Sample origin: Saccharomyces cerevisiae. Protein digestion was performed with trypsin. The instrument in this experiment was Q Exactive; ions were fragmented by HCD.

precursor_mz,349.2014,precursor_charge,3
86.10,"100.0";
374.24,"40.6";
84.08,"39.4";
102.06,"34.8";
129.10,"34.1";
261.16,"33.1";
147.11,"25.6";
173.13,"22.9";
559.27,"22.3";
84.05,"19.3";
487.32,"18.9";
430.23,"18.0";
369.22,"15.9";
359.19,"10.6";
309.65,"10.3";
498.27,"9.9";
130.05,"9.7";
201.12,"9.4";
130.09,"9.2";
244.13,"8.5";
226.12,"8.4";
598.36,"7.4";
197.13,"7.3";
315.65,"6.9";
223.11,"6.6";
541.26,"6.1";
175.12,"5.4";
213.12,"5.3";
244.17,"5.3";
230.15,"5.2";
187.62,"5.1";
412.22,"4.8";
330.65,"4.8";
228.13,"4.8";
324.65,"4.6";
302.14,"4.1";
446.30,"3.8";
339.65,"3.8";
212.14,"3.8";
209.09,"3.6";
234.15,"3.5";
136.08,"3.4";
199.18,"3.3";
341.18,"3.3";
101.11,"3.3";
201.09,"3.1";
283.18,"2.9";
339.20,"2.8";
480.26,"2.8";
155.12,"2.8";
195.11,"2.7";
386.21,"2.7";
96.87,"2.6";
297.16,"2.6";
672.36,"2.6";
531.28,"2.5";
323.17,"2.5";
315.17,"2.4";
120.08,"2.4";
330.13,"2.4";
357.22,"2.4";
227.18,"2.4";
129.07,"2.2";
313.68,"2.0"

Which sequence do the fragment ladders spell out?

For the precursor at m/z 349.2014 in charge state 3+, the neutral mass is 1044.582 Da.

The y ions, taken from the C-terminus, build up from water plus a proton (19.018):
y1 147.11: +128.09 = K
y2 261.16: +114.05 = N
y3 374.24: +113.08 = L/I
y4 487.32: +113.08 = L/I
Interval from the last y ion to the full peptide (MH+): 558.27 = an open gap

b ladder as read from the N-terminus, with a proton (1.007) as the base:
b2 230.15: +229.14 = a mass that would fit K + T
b3 359.19: +129.04 = E
b4 430.23: +71.04 = A
b5 559.27: +129.04 = E
b6 672.36: +113.09 = L/I
Remainder from the last b ion to MH+ minus water: 355.22 = an open gap

Partial sequence: {229.14}EAELLNK. L is written for L/I.

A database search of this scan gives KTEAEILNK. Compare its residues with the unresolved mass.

Gap 229.14 -> KT (229.143)
Peptide mass: 1044.582 Da (calculated).

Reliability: firm, 99%
Matched peaks: 84.05 [E-H2O immonium] | 84.08 [K-NH3 immonium] | 86.10 [L/I immonium] | 101.11 [a1] | 102.06 [E immonium] | 129.10 [y1-H2O] | 130.09 [y1-NH3] | 147.11 [y1] | 187.62 [y3++] | 199.18 [int(IL-CO)] | 201.09 [int(EA)] | 212.14 [b2-H2O] | 213.12 [b2-NH3] | 227.18 [int(IL)] | 228.13 [int(LN)] | 230.15 [b2] | 244.13 [y2-NH3] | 244.17 [y4++] | 261.16 [y2] | 302.14 [int(TEA)] | 330.13 [int(EAE)] | 341.18 [b3-H2O] | 357.22 [y3-NH3] | 359.19 [b3] | 374.24 [y3] | 412.22 [b4-H2O] | 430.23 [b4] | 487.32 [y4] | 531.28 [a5] | 541.26 [b5-H2O] | 559.27 [b5] | 598.36 [y5-H2O] | 672.36 [b6]